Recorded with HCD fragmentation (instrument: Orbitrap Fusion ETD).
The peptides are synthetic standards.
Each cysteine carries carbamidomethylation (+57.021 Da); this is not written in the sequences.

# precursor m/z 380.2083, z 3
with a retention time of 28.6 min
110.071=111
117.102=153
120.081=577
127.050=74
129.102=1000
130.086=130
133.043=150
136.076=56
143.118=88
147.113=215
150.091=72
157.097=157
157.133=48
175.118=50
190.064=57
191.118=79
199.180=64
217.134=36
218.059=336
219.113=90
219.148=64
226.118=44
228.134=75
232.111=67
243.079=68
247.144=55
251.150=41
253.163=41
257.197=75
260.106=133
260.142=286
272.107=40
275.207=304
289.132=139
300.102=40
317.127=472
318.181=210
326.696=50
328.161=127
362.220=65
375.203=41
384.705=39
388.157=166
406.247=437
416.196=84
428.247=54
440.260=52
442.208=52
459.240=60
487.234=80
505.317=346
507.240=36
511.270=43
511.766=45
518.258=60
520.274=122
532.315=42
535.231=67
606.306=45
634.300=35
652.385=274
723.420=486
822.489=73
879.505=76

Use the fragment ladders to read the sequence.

For the precursor at m/z 380.2083 in charge state 3+, the neutral mass is 1137.603 Da.

For the y series, read from the C-terminus and start from water plus a proton (19.018):
y1 147.113: +128.095 = K
y2 275.207: +128.094 = K
y3 406.247: +131.040 = M
y4 505.317: +99.070 = V
y5 652.385: +147.068 = F
y6 723.420: +71.035 = A
y7 822.489: +99.069 = V
y8 879.505: +57.016 = G
From the last y ion up to MH+: 259.11 = a gap that fits C(+57.02) + V, or M + Q (order open)

Here is the b series, read from the N-terminus and starting from a proton (1.007):
b2 260.106: +259.099 = a gap that fits C(+57.02) + V, or M + Q (order open)
b3 317.127: +57.021 = G
b4 416.196: +99.069 = V
b5 487.234: +71.038 = A
b6 634.300: +147.066 = F

Result: (259.099 Da)GVAFVMKK, incomplete where a mass is shown.

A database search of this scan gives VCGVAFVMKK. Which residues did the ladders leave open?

259.099 = VC[Carbamidomethyl] (calculated 259.099)
Peptide mass: 1137.604 Da (calculated).

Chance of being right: 99%
Identified fragments: 147.113 = y1, 275.207 = y2, 406.247 = y3, 505.317 = y4, 253.163 = y4++, 652.385 = y5, 326.696 = y5++, 723.420 = y6, 822.489 = y7, 879.505 = y8, 440.260 = y8++, 520.274 = y9++, 260.106 = b2, 317.127 = b3, 416.196 = b4, 487.234 = b5, 634.300 = b6, 129.102 = y1-H2O, 130.086 = y1-NH3, 257.197 = y2-H2O, 318.181 = y5-NH3++, 511.766 = y9-NH3++, 232.111 = a2, 289.132 = a3, 459.240 = a5, 606.306 = a6, 157.097 = internal GV, 190.064 = internal CG-CO, 191.118 = internal AF-CO, 218.059 = internal CG, 219.113 = internal AF, 219.148 = internal FV-CO, 228.134 = internal GVA, 247.144 = internal FV, 260.142 = internal MK, 375.203 = internal GVAF, 120.081 = F immonium, 133.043 = C(cam) immonium